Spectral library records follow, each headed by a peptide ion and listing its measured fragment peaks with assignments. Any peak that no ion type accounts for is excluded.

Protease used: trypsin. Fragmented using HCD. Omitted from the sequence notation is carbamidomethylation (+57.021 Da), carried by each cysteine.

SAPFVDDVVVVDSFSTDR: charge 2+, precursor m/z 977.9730
175.1194 : 20 [y1]
217.1333 : 43 [internal PF-28]
235.1075 : 4 [internal SF]
245.1281 : 57 [internal PF]
256.1291 : 10 [b3]
330.1285 : 8 [internal VDD]
344.1967 : 28 [internal PFV]
375.2024 : 4 [a4]
385.1865 : 10 [b4-18]
403.1978 : 11 [b4]
429.1979 : 8 [internal VDDV]
459.2232 : 42 [internal PFVD]
478.2281 : 4 [y4]
484.2556 : 13 [b5-18]
502.2694 : 4 [b5]
574.2512 : 44 [internal PFVDD]
625.3042 : 4 [y5]
673.3182 : 20 [internal PFVDDV]
712.3246 : 49 [y6]
813.3806 : 3 [b8-18]
827.3525 : 39 [y7]
831.3919 : 3 [b8]
898.9500 : 9 [y16^2]
899.4465 : 12 [y16^2 isotope]
926.4180 : 57 [y8]
930.4459 : 4 [b9]
1025.4877 : 94 [y9]
1107.5244 : 3 [y10-17]
1124.5551 : 100 [y10]
1223.6239 : 29 [y11]
1338.6527 : 24 [y12]
1436.6670 : 4 [y13-17]
1453.6855 : 75 [y13]
1552.7471 : 35 [y14]
1699.8201 : 11 [y15]
1700.8151 : 12 [y15 isotope]
Probability correct: 99%

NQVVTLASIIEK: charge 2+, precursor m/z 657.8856
147.1123 : 12 [y1]
183.1120 : 3 [internal VT-18]
201.1236 : 3 [internal VT]
215.1151 : 3 [a2]
215.1383 : 5 [internal TL]
226.0819 : 38 [b2-17]
243.1088 : 100 [b2]
258.1439 : 8 [y2-18]
272.1606 : 3 [internal LAS]
276.1554 : 11 [y2]
314.1813 : 3 [a3]
325.1503 : 15 [b3-17]
342.1764 : 50 [b3]
373.2084 : 2 [internal TLAS]
385.2464 : 3 [internal VTLA]
389.2380 : 18 [y3]
502.3246 : 4 [y4]
589.3562 : 11 [y5]
660.3936 : 18 [y6]
773.4760 : 12 [y7]
874.5236 : 50 [y8]
973.5902 : 52 [y9]
1072.6700 : 25 [y10]
Probability correct: 99%

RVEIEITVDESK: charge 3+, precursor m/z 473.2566
147.1127 : 13 [y1]
173.1282 : 22 [internal TV-28]
187.1444 : 3 [internal IT-28]
197.1280 : 7 [internal IT-18]
201.1232 : 24 [internal TV]
215.1387 : 11 [internal IT]
229.1171 : 3 [internal VE]
234.1446 : 23 [y2]
245.0773 : 4 [internal DE]
316.1493 : 3 [internal TVD]
332.1089 : 2 [internal DES]
345.1779 : 12 [y3-18]
357.2265 : 2 [a3]
363.1861 : 13 [y3]
385.2184 : 41 [b3]
421.2410 : 2 [b7^2]
470.3088 : 11 [a4]
471.2434 : 2 [internal VEIE]
478.2122 : 31 [y4]
498.3028 : 40 [b4]
577.2821 : 28 [y5]
599.3503 : 22 [a5]
610.3181 : 2 [b5-17]
627.3448 : 100 [b5]
660.3233 : 3 [y6-18]
678.3292 : 48 [y6]
712.4353 : 4 [a6]
740.4250 : 13 [b6]
791.4115 : 10 [y7]
823.4720 : 3 [b7-18]
841.4807 : 2 [b7]
Probability correct: 99%

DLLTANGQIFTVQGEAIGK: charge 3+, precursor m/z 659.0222
147.1125 : 10 [y1]
186.0870 : 10 [internal AN]
201.1230 : 100 [a2]
204.1341 : 41 [y2]
215.1388 : 9 [internal LT]
229.1180 : 70 [b2]
243.1082 : 4 [internal ANG]
249.1234 : 5 [internal FT]
258.1091 : 9 [internal GEA]
300.1302 : 15 [internal NGQ]
315.1312 : 8 [internal QGE]
317.2174 : 17 [y3]
342.2046 : 15 [b3]
388.2563 : 19 [y4]
425.2404 : 10 [b4-18]
443.2514 : 12 [b4]
496.2785 : 11 [b5-18]
574.3202 : 50 [y6]
684.3671 : 8 [y7-18]
685.3515 : 37 [b7]
702.3787 : 43 [y7]
795.4066 : 10 [b8-18]
796.3933 : 12 [b8-17]
801.4456 : 37 [y8]
813.4125 : 10 [b8]
902.4943 : 47 [y9]
1031.5475 : 7 [y10-18]
1032.5564 : 9 [y10-18 isotope]
1049.5594 : 40 [y10]
1157.5697 : 21 [b11-17]
1162.6486 : 11 [y11]
Probability correct: 99%

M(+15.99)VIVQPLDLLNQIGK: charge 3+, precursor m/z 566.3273
183.1125 : 8 [b2-64]
187.1076 : 9 [y2-17]
204.1339 : 29 [y2]
219.1155 : 31 [a2]
247.1107 : 40 [b2]
280.1664 : 8 [y5^2]
296.1967 : 14 [b3-64]
317.2171 : 23 [y3]
326.1705 : 46 [internal PLD]
332.2001 : 13 [a3]
341.2193 : 14 [internal IVQ]
356.1917 : 31 [internal LNQ]
360.1946 : 100 [b3]
428.2525 : 10 [y4-17]
431.2695 : 14 [a4]
445.2780 : 11 [y4]
459.2626 : 55 [b4]
469.2769 : 11 [internal LLNQ]
523.3241 : 12 [b5-64]
542.2906 : 17 [y5-17]
559.3193 : 58 [y5]
570.3011 : 8 [b5-17]
587.3207 : 75 [b5]
672.4036 : 54 [y6]
785.4880 : 29 [y7]
883.4918 : 12 [y8-17]
900.5159 : 98 [y8]
912.4882 : 10 [b8]
1110.6539 : 9 [y10]
Probability correct: 99%